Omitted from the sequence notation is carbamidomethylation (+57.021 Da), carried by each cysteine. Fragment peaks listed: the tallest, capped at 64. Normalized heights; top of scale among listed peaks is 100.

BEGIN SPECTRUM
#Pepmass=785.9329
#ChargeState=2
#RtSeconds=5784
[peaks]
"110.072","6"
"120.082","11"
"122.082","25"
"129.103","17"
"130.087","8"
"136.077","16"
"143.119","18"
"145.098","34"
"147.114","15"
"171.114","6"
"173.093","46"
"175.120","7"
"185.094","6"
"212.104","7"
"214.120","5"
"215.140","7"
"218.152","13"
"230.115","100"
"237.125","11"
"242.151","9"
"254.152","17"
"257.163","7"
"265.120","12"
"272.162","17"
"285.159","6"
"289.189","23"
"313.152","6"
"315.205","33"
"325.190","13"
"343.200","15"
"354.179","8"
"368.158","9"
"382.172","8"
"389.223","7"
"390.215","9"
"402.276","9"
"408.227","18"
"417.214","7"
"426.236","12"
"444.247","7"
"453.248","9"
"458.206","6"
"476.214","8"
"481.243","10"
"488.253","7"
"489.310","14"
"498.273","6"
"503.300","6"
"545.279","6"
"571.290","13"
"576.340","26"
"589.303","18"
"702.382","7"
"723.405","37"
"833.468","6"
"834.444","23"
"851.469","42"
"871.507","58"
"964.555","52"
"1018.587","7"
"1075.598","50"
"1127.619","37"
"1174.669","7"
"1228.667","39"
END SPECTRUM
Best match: TAGLTYLQFSSIAAK
Match confidence: 0.99
Molecular formula: C72H115N17O22
Monoisotopic mass: 1569.8403 Da
Error: +7.0 ppm
Explained intensity: 69%
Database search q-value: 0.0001
Protein: Uncharacterized protein (IscW_ISCW022265, B7QEH2)
Protein's organism: Ixodes scapularis
Measured neutral mass: 1569.851 Da
Residues the ladder does not order: T1-A2
Annotated peaks: 120.082 is imm(F) | 129.103 is y1-H2O | 130.087 is y1-NH3 | 136.077 is imm(Y) | 143.119 is int. GL-CO | 145.098 is a2 | 147.114 is y1 | 171.114 is int. GL | 173.093 is b2 | 212.104 is b3-H2O | 215.140 is int. LT | 218.152 is y2 | 230.115 is b3 | 237.125 is int. TY-CO | 242.151 is int. LQ | 265.120 is int. TY | 272.162 is y3-NH3 | 289.189 is y3 | 315.205 is a4 | 325.190 is b4-H2O | 343.200 is b4 | 389.223 is int. LQF | 402.276 is y4 | 426.236 is y8++ | 444.247 is b5 | 489.310 is y5 | 576.340 is y6 | 589.303 is b6-H2O | 702.382 is b7-H2O | 723.405 is y7 | 834.444 is y8-NH3 | 851.469 is y8 | 964.555 is y9 | 1127.619 is y10 | 1228.667 is y11

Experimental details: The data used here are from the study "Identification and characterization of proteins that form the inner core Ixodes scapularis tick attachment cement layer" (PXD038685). Species listed for the study: Ixodes scapularis and Oryctolagus cuniculus. Protease: trypsin. The instrument was Q Exactive HF.